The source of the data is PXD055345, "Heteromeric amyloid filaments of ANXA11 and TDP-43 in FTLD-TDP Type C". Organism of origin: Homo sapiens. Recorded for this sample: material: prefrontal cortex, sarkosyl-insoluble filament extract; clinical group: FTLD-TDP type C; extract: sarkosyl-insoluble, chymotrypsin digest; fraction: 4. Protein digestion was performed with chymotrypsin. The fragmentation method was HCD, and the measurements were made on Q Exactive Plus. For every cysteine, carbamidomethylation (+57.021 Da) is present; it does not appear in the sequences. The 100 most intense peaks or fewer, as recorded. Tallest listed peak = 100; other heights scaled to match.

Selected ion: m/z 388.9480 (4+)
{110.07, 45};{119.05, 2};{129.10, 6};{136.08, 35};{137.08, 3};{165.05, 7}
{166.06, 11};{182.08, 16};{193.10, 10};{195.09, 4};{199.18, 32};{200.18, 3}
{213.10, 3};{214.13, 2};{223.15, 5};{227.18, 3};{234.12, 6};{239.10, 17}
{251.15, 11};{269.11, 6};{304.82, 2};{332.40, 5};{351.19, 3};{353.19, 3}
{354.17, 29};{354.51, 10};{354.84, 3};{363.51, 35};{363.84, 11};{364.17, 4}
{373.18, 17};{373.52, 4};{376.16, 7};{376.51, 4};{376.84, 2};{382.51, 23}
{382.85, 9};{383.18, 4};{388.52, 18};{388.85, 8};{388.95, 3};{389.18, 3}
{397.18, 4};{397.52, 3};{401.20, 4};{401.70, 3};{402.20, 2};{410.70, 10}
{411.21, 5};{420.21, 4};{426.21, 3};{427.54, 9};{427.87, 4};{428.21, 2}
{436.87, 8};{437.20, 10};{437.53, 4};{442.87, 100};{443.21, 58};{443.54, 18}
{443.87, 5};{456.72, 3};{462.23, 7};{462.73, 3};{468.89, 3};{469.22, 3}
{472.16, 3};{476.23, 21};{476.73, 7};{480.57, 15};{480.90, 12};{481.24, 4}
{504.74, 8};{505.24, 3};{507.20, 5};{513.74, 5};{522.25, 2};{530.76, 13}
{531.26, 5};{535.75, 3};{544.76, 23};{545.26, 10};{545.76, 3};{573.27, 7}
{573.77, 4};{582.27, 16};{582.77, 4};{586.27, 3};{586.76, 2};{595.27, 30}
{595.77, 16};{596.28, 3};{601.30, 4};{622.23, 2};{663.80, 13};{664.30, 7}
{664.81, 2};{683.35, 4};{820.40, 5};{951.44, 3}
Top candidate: IIHGRPEKDMHGY, 0.99
Formula: C68H105N21O19S
Calculated mass: 1551.7616 Da
Precursor error: +0.8 ppm
Intensity explained: 51%
Cleavages seen: 8 of 12
Protein: Sarcosine dehydrogenase, mitochondrial (SARDH, Q9UL12)
Residues: 428-440
Species: Homo sapiens
Observed mass: 1551.763 Da
What each peak is:
  442.87 y11³⁺
  443.21 y11³⁺ M+1
  110.07 H immonium
  136.08 Y immonium
  199.18 a2
  595.27 y10²⁺
  443.54 y11³⁺ M+2
  239.10 y2
  595.77 y10²⁺ M+1
  182.08 y1
  480.57 y12³⁺
  663.80 y11²⁺
  480.90 y12³⁺ M+1
  251.15 IH internal
  376.16 y3
  664.30 y11²⁺ M+1
  269.11 MH internal
  443.87 y11³⁺ M+3
  223.15 IH-CO internal
  332.40 y11⁴⁺
  507.20 y4
  397.18 y10³⁺
  195.09 HG internal
  481.24 y12³⁺ M+2
  596.28 y10²⁺ M+2
  200.18 a2 M+1
  227.18 b2
  351.19 HGR internal
  397.52 y10³⁺ M+1
  586.27 y10-H2O²⁺
  388.95 precursor⁴⁺
  137.08 Y immonium M+1
  622.23 y5
  664.81 y11²⁺ M+2
  214.13 GR internal